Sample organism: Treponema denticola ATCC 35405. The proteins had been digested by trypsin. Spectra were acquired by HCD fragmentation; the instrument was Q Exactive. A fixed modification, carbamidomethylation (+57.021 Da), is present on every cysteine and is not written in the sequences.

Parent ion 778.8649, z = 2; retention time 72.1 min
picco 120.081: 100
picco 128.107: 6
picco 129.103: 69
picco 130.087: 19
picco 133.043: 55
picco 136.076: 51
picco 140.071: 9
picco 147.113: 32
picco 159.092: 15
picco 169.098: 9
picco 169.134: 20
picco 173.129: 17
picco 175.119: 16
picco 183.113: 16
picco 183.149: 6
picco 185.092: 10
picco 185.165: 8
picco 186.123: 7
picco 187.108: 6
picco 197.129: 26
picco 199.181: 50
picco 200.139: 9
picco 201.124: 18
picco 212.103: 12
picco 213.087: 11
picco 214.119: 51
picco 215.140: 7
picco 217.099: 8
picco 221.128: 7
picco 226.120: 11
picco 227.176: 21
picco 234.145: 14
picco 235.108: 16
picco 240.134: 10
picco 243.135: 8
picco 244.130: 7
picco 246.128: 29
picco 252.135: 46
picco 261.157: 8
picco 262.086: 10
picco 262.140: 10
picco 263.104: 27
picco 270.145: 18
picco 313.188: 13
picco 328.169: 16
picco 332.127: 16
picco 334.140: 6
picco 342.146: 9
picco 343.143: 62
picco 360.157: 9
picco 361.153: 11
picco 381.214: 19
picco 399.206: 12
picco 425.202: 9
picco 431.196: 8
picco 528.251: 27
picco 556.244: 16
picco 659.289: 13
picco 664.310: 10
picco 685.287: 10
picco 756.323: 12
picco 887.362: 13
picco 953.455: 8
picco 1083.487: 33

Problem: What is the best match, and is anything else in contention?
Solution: VTCIPVMAEMYDK
P(correct): 0.99

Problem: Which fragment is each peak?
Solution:
129.103 y1-H2O
130.087 y1-NH3
133.043 imm(C(cam))
136.076 imm(Y)
147.113 y1
173.129 a2
183.113 b2-H2O
201.124 b2
244.130 y2-H2O
262.140 y2
328.169 internal-PVM
332.127 internal-MAE
343.143 b3-H2O
361.153 b3
399.206 internal-PVMA
425.202 y3
431.196 internal-VMAE
528.251 internal-PVMAE
556.244 y4
659.289 internal-PVMAEM
685.287 y5
756.323 y6
887.362 y7
1083.487 y9

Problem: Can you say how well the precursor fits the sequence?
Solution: The computed m/z is 778.8615; the error is therefore +4.4 ppm.

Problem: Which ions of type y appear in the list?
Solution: y1, y2, y3, y4, y5, y6, y7 and y9.